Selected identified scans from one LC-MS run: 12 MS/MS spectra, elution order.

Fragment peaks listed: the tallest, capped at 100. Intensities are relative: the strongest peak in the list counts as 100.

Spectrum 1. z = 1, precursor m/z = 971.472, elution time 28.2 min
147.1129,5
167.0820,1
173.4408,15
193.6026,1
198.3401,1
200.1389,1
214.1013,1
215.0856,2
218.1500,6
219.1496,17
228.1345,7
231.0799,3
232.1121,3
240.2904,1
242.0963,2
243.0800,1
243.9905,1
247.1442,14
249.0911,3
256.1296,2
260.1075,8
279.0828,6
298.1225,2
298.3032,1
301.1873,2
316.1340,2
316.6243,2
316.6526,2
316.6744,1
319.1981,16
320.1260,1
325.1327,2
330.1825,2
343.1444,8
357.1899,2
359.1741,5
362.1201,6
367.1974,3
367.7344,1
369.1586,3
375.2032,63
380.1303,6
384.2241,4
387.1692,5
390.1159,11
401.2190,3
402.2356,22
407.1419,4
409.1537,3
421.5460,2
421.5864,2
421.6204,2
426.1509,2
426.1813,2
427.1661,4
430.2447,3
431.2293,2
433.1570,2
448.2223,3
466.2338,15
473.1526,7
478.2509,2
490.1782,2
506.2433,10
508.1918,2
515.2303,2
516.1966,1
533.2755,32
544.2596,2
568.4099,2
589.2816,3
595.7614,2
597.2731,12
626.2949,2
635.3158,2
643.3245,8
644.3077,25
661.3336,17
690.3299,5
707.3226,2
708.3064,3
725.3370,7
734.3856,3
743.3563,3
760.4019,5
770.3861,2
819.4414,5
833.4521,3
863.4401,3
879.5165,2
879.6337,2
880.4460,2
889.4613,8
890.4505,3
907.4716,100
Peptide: FVQMM(+15.99)TAK 99%
Peaks accounted for: 147.1129 (y1+), 218.1500 (y2+), 319.1981 (y3+), 466.2338 (y4+), 597.2731 (y5+), 725.3370 (y6+), 247.1442 (b2+), 375.2032 (b3+), 506.2433 (b4+), 200.1389 (y2-H2O+), 301.1873 (y3-H2O+), 402.2356 (y4-CH4SO+), 448.2223 (y4-H2O+), 533.2755 (y5-CH4SO+), 661.3336 (y6-CH4SO+), 707.3226 (y6-H2O+), 708.3064 (y6-NH3+), 760.4019 (y7-CH4SO+), 589.2816 (b5-CH4SO+), 690.3299 (b6-CH4SO+), 219.1496 (a2+), 478.2509 (a4+), 907.4716 (p-CH4SO+), 320.1260 (int M(+15.99)TA), 359.1741 (int VQM), 362.1201 (int MM(+15.99)T-H2O), 380.1303 (int MM(+15.99)T), 407.1419 (int QMM(+15.99)), 508.1918 (int QMM(+15.99)T)

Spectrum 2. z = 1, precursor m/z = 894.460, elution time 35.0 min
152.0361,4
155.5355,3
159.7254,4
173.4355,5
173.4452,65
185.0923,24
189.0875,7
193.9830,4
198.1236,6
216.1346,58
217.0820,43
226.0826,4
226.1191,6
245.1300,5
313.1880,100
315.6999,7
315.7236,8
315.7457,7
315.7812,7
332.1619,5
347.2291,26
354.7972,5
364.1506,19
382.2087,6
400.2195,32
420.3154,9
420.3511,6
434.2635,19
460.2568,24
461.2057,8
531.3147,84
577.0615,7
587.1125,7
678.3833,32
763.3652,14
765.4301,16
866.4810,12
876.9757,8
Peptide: SEFPSKSI 99%
Peaks accounted for: 347.2291 (y3+), 434.2635 (y4+), 531.3147 (y5+), 678.3833 (y6+), 217.0820 (b2+), 364.1506 (b3+), 461.2057 (b4+), 763.3652 (b7+), 189.0875 (a2+), 313.1880 (int PSK), 332.1619 (int FPS), 400.2195 (int PSKS), 460.2568 (int FPSK)

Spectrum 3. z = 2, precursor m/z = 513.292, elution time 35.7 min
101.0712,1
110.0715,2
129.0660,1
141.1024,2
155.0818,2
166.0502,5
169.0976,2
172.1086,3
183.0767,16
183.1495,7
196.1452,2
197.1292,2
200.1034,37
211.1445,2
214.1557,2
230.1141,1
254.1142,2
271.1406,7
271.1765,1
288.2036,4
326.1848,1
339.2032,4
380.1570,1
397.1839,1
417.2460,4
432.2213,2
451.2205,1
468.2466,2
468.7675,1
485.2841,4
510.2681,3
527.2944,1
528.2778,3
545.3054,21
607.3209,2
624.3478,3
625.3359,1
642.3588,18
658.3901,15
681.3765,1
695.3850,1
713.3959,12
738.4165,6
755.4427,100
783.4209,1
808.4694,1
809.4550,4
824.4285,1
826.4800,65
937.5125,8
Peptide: AQAPIQERL 99%
Peaks accounted for: 288.2036 (y2+), 417.2460 (y3+), 545.3054 (y4+), 658.3901 (y5+), 755.4427 (y6+), 826.4800 (y7+), 200.1034 (b2+), 271.1406 (b3+), 271.1765 (y2-NH3+), 527.2944 (y4-H2O+), 528.2778 (y4-NH3+), 738.4165 (y6-NH3+), 808.4694 (y7-H2O+), 809.4550 (y7-NH3+), 937.5125 (y8-NH3+), 468.7675 (y8-H2O++), 183.0767 (b2-NH3+), 254.1142 (b3-NH3+), 172.1086 (a2+), 141.1024 (int AP-CO), 169.0976 (int AP), 183.1495 (int PI-CO), 211.1445 (int PI), 339.2032 (int PIQ), 468.2466 (int PIQE), 624.3478 (int PIQER), 101.0712 (imm Q)

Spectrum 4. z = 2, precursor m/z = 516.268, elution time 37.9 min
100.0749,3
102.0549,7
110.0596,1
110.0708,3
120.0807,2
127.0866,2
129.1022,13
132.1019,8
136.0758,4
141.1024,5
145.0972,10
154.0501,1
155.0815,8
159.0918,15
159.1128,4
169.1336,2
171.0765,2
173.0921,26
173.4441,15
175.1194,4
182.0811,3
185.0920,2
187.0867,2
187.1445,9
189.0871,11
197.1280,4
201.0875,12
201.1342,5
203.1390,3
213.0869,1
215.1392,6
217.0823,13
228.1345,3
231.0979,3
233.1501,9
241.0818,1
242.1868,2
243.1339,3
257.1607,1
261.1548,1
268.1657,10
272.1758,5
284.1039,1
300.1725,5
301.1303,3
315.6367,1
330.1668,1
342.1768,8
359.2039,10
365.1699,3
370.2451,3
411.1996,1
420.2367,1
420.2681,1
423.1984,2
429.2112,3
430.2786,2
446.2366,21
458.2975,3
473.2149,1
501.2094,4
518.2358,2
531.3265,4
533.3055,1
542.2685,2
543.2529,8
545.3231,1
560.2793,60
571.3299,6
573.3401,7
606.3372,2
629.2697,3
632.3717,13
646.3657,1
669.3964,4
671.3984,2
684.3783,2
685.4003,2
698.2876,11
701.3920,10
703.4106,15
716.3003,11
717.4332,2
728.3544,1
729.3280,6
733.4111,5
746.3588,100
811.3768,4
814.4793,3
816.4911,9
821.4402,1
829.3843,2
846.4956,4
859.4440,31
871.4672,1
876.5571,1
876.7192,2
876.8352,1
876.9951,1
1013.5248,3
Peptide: ATLWNSPSR 99%
Peaks accounted for: 175.1194 (y1+), 359.2039 (y3+), 446.2366 (y4+), 560.2793 (y5+), 746.3588 (y6+), 859.4440 (y7+), 173.0921 (b2+), 342.1768 (y3-NH3+), 429.2112 (y4-NH3+), 542.2685 (y5-H2O+), 543.2529 (y5-NH3+), 728.3544 (y6-H2O+), 729.3280 (y6-NH3+), 365.1699 (y6-NH3++), 155.0815 (b2-H2O+), 268.1657 (b3-H2O+), 145.0972 (a2+), 185.0920 (int SP), 187.1445 (int TL-CO), 197.1280 (int TL-H2O), 215.1392 (int TL), 272.1758 (int LW-CO), 300.1725 (int LW), 301.1303 (int WN), 159.0918 (imm W)

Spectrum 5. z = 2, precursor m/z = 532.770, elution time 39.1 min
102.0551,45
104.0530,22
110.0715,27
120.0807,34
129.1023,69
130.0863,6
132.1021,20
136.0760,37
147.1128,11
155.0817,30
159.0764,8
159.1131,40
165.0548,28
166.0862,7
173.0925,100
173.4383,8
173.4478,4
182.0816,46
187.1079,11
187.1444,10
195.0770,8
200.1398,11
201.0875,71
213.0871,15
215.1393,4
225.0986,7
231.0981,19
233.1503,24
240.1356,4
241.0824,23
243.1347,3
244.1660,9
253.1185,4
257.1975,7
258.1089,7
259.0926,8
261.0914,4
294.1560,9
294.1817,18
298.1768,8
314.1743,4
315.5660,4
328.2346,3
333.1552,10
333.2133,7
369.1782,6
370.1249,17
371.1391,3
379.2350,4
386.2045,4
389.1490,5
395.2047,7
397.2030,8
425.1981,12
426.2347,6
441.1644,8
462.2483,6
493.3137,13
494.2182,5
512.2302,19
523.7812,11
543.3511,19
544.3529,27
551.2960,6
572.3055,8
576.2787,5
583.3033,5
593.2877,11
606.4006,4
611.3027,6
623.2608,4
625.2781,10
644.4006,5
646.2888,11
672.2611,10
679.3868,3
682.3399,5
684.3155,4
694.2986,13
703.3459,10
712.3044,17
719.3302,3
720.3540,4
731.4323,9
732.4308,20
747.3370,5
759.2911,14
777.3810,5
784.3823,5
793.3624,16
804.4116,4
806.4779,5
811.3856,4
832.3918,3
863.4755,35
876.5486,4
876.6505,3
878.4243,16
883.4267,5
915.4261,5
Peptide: SVKEQMETI 90%
Peaks accounted for: 132.1021 (y1+), 233.1503 (y2+), 878.4243 (y7+), 187.1079 (b2+), 572.3055 (b5+), 703.3459 (b6+), 832.3918 (b7+), 215.1393 (y2-H2O+), 298.1768 (b3-NH3+), 426.2347 (b4-H2O+), 915.4261 (b8-H2O+), 159.1131 (a2+), 102.0551 (imm E), 104.0530 (imm M)

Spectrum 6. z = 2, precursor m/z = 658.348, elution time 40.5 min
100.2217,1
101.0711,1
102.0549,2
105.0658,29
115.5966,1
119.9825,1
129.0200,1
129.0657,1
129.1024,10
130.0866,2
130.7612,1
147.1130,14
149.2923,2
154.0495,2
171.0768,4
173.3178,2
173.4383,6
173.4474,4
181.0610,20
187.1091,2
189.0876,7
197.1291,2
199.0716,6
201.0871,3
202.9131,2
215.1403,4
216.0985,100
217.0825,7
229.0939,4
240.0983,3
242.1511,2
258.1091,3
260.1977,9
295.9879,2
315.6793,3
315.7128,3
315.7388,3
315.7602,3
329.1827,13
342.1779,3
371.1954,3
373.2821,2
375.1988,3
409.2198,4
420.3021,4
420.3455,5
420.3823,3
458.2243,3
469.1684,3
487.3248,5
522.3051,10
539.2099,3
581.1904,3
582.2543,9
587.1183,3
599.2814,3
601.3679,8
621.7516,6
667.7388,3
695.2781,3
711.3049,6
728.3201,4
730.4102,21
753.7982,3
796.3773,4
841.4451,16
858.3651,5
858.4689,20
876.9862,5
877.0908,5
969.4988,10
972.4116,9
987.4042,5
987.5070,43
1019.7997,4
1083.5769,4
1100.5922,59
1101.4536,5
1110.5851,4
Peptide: SQLEQENNLLK 99%
Peaks accounted for: 147.1130 (y1+), 260.1977 (y2+), 373.2821 (y3+), 487.3248 (y4+), 601.3679 (y5+), 730.4102 (y6+), 858.4689 (y7+), 987.5070 (y8+), 1100.5922 (y9+), 216.0985 (b2+), 329.1827 (b3+), 458.2243 (b4+), 129.1024 (y1-H2O+), 130.0866 (y1-NH3+), 841.4451 (y7-NH3+), 969.4988 (y8-H2O+), 1083.5769 (y9-NH3+), 199.0716 (b2-NH3+), 229.0939 (int NN), 240.0983 (int EQ-H2O), 242.1511 (int QL), 258.1091 (int EQ), 342.1779 (int NNL), 371.1954 (int QLE), 101.0711 (imm Q), 102.0549 (imm E)

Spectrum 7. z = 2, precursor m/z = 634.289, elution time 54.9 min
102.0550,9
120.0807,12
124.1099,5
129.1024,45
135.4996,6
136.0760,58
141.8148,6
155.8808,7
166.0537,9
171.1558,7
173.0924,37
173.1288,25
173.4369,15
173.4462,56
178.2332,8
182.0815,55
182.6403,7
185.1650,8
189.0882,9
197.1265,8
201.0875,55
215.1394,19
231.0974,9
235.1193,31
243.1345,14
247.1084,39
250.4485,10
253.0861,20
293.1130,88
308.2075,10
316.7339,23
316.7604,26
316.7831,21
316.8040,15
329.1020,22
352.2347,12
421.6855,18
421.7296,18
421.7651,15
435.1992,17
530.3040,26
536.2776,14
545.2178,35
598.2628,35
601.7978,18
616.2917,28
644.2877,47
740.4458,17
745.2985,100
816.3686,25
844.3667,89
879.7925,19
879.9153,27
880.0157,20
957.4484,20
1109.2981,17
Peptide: AEPHYM(+15.99)VLEY 99%
Peaks accounted for: 182.0815 (y1+), 201.0875 (b2+), 435.1992 (b4+), 598.2628 (b5+), 745.2985 (b6+), 844.3667 (b7+), 957.4484 (b8+), 293.1130 (y2-H2O+), 173.0924 (a2+), 816.3686 (a7+), 545.2178 (int PHYM(+15.99)), 644.2877 (int PHYM(+15.99)V), 102.0550 (imm E), 136.0760 (imm Y)

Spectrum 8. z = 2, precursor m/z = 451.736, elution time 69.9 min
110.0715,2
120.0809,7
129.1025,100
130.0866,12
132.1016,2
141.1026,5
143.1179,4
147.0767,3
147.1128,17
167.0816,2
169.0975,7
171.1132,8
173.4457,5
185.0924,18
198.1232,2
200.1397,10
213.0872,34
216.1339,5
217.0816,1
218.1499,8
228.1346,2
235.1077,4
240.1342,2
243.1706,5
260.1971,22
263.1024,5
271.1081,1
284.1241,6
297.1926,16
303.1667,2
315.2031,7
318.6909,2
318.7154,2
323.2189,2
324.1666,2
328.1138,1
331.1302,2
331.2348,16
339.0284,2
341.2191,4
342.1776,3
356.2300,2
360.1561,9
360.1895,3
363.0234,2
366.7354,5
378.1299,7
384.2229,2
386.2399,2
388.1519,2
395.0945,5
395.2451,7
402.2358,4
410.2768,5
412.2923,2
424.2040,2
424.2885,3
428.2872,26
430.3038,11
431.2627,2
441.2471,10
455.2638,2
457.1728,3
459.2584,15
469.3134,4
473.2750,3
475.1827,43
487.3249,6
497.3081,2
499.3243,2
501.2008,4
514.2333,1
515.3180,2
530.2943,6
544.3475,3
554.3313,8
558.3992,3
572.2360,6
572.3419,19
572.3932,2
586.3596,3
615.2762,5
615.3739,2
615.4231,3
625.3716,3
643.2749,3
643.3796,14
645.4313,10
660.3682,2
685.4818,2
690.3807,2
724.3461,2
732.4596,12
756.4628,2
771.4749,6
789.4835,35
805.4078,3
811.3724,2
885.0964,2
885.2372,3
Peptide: PDFDPAKL 99%
Peaks accounted for: 132.1016 (y1+), 260.1971 (y2+), 331.2348 (y3+), 428.2872 (y4+), 690.3807 (y6+), 805.4078 (y7+), 213.0872 (b2+), 360.1561 (b3+), 475.1827 (b4+), 572.2360 (b5+), 643.2749 (b6+), 243.1706 (y2-NH3+), 410.2768 (y4-H2O+), 457.1728 (b4-H2O+), 185.0924 (a2+), 615.2762 (a6+), 284.1241 (int DPA), 297.1926 (int PAK), 378.1299 (int DFD), 120.0809 (imm F)

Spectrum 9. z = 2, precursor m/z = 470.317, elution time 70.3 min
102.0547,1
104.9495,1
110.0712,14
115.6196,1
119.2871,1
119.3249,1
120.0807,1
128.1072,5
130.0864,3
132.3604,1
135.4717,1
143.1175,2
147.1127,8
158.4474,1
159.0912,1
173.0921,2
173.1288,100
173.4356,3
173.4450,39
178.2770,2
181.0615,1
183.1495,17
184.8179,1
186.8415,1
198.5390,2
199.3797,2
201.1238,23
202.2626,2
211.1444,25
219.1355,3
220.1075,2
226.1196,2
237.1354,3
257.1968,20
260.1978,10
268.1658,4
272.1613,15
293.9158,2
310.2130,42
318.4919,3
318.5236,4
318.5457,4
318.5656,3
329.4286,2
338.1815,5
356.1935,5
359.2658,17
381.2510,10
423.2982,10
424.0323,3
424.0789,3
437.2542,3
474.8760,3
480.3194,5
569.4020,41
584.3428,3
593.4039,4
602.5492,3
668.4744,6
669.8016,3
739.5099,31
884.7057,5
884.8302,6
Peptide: SIAVPIVLK 99%
Peaks accounted for: 147.1127 (y1+), 260.1978 (y2+), 359.2658 (y3+), 569.4020 (y5+), 668.4744 (y6+), 739.5099 (y7+), 201.1238 (b2+), 272.1613 (b3+), 130.0864 (y1-NH3+), 173.1288 (a2+), 183.1495 (int PI-CO), 211.1444 (int PI), 268.1658 (int AVP), 310.2130 (int VPI), 381.2510 (int IAVP), 423.2982 (int PIVL)

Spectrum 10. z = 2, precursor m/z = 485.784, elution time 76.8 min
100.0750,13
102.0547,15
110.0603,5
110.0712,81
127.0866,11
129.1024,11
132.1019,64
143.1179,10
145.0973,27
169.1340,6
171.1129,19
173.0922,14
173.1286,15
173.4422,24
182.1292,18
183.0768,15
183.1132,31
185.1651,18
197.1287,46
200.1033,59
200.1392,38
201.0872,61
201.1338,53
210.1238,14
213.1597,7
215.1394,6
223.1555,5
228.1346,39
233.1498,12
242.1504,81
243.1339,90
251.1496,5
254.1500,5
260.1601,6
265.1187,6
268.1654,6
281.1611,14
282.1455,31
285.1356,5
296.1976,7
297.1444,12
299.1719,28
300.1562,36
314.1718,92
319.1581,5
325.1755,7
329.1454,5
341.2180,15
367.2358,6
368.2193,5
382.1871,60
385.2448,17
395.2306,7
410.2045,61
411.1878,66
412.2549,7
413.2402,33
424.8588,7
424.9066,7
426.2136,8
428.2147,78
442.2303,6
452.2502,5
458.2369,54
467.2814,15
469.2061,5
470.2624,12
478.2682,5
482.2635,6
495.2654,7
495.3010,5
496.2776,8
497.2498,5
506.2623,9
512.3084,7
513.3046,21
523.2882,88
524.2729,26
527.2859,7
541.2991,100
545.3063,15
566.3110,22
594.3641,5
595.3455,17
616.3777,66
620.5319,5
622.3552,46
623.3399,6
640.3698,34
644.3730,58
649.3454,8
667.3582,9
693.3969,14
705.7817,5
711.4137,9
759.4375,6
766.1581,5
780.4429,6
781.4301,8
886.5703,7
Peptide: QVAELVAQL 99%
Peaks accounted for: 132.1019 (y1+), 260.1601 (y2+), 228.1346 (b2+), 299.1719 (b3+), 428.2147 (b4+), 541.2991 (b5+), 640.3698 (b6+), 242.1504 (y2-H2O+), 243.1339 (y2-NH3+), 314.1718 (y3-NH3+), 412.2549 (y4-H2O+), 413.2402 (y4-NH3+), 210.1238 (b2-H2O+), 281.1611 (b3-H2O+), 282.1455 (b3-NH3+), 410.2045 (b4-H2O+), 411.1878 (b4-NH3+), 523.2882 (b5-H2O+), 524.2729 (b5-NH3+), 622.3552 (b6-H2O+), 623.3399 (b6-NH3+), 693.3969 (b7-H2O+), 200.1392 (a2+), 513.3046 (a5+), 143.1179 (int VA-CO), 171.1129 (int VA), 173.0922 (int AE-CO), 183.0768 (int AE-H2O), 185.1651 (int LV-CO), 200.1033 (int AQ), 201.0872 (int AE), 213.1597 (int LV), 300.1562 (int VAE), 102.0547 (imm E)

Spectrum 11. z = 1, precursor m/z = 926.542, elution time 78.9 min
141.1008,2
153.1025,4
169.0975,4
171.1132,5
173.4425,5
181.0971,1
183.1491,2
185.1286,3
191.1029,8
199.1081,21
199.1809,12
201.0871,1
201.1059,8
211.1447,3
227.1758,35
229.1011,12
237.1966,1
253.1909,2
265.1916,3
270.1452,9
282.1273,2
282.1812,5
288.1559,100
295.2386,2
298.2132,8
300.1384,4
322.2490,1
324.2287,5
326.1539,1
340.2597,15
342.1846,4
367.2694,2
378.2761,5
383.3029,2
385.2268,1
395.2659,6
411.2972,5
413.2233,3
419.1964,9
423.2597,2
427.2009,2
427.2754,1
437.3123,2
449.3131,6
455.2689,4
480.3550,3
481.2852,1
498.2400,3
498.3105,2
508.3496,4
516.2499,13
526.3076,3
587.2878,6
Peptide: LLIAPMPTA 99%
Peaks accounted for: 191.1029 (y2+), 288.1559 (y3+), 419.1964 (y4+), 516.2499 (y5+), 587.2878 (y6+), 227.1758 (b2+), 340.2597 (b3+), 411.2972 (b4+), 508.3496 (b5+), 270.1452 (y3-H2O+), 498.2400 (y5-H2O+), 199.1809 (a2+), 383.3029 (a4+), 480.3550 (a5+), 141.1008 (int AP-CO), 169.0975 (int AP), 171.1132 (int PT-CO), 181.0971 (int PT-H2O), 185.1286 (int IA), 199.1081 (int PT), 201.1059 (int PM-CO), 229.1011 (int PM), 282.1812 (int IAP), 298.2132 (int LIA), 300.1384 (int APM), 326.1539 (int PMP), 395.2659 (int LIAP), 413.2233 (int IAPM), 427.2009 (int PMPT)

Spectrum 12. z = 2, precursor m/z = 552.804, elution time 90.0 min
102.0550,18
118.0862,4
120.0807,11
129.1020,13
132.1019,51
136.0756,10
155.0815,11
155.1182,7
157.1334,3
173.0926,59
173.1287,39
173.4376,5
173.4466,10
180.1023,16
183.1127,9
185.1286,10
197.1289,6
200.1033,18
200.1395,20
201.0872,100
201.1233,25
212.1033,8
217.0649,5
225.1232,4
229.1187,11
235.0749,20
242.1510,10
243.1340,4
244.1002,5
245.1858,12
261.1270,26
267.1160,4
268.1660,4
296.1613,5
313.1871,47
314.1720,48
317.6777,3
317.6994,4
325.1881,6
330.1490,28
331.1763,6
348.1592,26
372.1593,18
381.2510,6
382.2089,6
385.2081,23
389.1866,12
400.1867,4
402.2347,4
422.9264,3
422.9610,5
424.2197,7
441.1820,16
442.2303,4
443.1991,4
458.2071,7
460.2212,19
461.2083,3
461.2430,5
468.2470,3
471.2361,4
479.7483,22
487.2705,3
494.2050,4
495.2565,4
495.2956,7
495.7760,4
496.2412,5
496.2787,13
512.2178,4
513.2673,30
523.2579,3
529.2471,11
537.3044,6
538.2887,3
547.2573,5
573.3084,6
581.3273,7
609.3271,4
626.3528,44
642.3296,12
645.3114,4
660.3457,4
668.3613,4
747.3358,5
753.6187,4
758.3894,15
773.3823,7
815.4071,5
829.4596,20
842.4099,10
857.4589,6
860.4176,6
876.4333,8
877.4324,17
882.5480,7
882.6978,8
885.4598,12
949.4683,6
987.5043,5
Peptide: AEIAQLM(+15.99)SLI 99%
Peaks accounted for: 132.1019 (y1+), 245.1858 (y2+), 201.0872 (b2+), 314.1720 (b3+), 385.2081 (b4+), 513.2673 (b5+), 626.3528 (b6+), 773.3823 (b7+), 860.4176 (b8+), 461.2430 (y4-H2O+), 296.1613 (b3-H2O+), 495.2565 (b5-H2O+), 496.2412 (b5-NH3+), 609.3271 (b6-NH3+), 842.4099 (b8-H2O+), 173.0926 (a2+), 313.1871 (int IAQ), 330.1490 (int LM(+15.99)S-H2O), 348.1592 (int LM(+15.99)S), 389.1866 (int QLM(+15.99)), 442.2303 (int EIAQ), 460.2212 (int AQLM(+15.99)), 102.0550 (imm E)

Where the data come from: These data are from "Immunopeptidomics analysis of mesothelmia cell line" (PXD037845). This one is from Homo sapiens. The peptides under study were measured in the absence of a protease digestion step. Run on Orbitrap Fusion.